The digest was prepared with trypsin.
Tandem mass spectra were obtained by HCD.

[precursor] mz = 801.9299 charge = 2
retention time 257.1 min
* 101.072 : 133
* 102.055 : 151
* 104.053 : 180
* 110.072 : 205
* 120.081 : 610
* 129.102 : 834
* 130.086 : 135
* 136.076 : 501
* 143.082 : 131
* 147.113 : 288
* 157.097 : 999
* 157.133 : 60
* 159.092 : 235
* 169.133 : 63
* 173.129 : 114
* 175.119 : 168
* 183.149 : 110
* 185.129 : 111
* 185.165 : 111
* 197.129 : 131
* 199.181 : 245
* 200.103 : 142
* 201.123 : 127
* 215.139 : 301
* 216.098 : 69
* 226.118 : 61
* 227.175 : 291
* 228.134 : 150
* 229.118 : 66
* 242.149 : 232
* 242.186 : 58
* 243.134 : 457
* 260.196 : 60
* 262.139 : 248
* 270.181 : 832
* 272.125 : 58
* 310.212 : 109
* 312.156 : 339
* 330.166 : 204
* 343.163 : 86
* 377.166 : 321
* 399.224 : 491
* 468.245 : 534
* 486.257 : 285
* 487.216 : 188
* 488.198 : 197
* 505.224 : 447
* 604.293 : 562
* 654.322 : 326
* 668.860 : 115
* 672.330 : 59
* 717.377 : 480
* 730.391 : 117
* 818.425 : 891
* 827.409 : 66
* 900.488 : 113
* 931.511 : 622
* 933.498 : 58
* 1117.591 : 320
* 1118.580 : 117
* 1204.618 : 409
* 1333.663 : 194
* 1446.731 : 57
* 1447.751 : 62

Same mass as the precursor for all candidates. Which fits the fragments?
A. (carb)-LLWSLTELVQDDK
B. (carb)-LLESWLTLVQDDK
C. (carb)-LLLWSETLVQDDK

Candidate B.

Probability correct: 90%
What each peak is: imm. Q = 101.072, imm. E = 102.055, a1 = 129.102, y1-NH3 = 130.086, y1 = 147.113, b1 = 157.097, imm. W = 159.092, int. LT-H2O = 197.129, int. LT = 215.139, int. VQ = 228.134, a2 = 242.186, int. LE = 243.134, y2 = 262.139, b2 = 270.181, int. LES-H2O = 312.156, int. LES = 330.166, int. VQD = 343.163, y3 = 377.166, b3 = 399.224, b4-H2O = 468.245, b4 = 486.257, y4-H2O = 487.216, y4-NH3 = 488.198, y4 = 505.224, y5 = 604.293, b5-H2O = 654.322, b5 = 672.330, y6 = 717.377, y7 = 818.425, y8 = 931.511, y9 = 1117.591, y10 = 1204.618, y11 = 1333.663